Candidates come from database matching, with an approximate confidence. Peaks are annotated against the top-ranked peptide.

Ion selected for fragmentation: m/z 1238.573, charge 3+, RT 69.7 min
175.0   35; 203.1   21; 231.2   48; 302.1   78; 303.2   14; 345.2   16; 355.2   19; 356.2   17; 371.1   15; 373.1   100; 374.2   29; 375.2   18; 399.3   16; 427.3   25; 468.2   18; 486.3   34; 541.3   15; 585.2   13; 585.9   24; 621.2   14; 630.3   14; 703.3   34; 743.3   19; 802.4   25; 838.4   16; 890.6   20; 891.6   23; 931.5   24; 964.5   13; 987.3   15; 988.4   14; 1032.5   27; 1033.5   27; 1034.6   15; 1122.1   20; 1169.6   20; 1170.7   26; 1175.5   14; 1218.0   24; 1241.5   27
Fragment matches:
- y1 +R, 175.0
- y3 +SI, 375.2
- y6 +AQE, 703.3
- y7 +V, 802.4
- y8 +E, 931.5
- y9 +T, 1032.5
- y10 +H, 1169.6
- y16++, 890.6
- b2 +TE, 231.2
- b3 +A, 302.1
- b4 +A, 373.1
- b5 +I, 486.3
- b8 +DAA, 743.3
- b10 +DE, 987.3
- b4-H2O, 355.2
- b5-H2O, 468.2
- a2, 203.1
- a4, 345.2
- b4 M+1, 374.2
Suggested sequence: TEAAIDAADEKIEN[+0.9840]GEEM[+15.9949]PEEAIAHTEVAQESIR [low]; TEAAIDAADEKIENGEEM[+15.9949]PEEAIAHTEVAQESIR picked at isotope +1 [very low]

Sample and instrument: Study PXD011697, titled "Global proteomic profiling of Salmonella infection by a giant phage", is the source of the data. Material from Salmonella phage SPN3US was analysed. The sample: material: cells; medium: M9CA medium with glucose. Digestion protease: trypsin. Mass spectrometer used: Orbitrap Fusion Lumos. Fragment masses are of low resolution, good to about 0.5 m/z.